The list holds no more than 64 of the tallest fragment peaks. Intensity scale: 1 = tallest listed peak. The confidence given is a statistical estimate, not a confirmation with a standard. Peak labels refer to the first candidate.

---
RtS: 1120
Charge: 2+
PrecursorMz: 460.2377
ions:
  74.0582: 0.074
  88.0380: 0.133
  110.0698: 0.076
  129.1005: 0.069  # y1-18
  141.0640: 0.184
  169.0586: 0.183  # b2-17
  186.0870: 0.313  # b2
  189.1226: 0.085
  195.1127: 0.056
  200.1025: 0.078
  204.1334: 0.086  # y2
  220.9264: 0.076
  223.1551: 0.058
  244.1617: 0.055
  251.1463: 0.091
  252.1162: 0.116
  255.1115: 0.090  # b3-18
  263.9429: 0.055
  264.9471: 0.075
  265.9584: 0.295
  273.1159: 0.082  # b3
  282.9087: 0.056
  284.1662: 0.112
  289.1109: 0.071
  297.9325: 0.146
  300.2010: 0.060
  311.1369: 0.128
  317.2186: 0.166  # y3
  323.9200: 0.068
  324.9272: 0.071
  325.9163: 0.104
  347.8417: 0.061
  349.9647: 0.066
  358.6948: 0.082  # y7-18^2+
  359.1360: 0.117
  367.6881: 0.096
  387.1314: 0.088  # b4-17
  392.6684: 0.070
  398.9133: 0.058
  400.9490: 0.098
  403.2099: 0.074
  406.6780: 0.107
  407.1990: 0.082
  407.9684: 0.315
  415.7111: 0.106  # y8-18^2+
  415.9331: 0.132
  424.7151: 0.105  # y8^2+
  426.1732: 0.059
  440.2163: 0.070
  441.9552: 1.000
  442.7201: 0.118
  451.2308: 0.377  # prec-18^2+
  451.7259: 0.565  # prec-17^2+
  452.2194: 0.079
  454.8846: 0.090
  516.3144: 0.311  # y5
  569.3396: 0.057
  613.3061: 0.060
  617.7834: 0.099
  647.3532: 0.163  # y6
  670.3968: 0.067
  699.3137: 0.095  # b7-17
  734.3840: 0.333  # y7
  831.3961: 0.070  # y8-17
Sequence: ANSMAQLGK (confidence 0.99)
PTMs: none | Formula: C37H66N12O13S | Precursor mass error: +1.7 ppm | Bond coverage: 6 of 8 | Neutral mass: 918.461 Da | Stretches of unproven order: A5-Q6, G8-K9

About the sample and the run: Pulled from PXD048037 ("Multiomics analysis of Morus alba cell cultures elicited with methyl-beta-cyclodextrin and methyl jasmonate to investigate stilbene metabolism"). Species of origin: Morus alba. Sample conditions: material: suspension culture cells; extract: total protein, phenol extraction, tryptic digest; time: 24 h. The peptides result from digestion with trypsin. Fragmentation by CID; spectra measured on 6550 iFunnel Q-TOF LC/MS.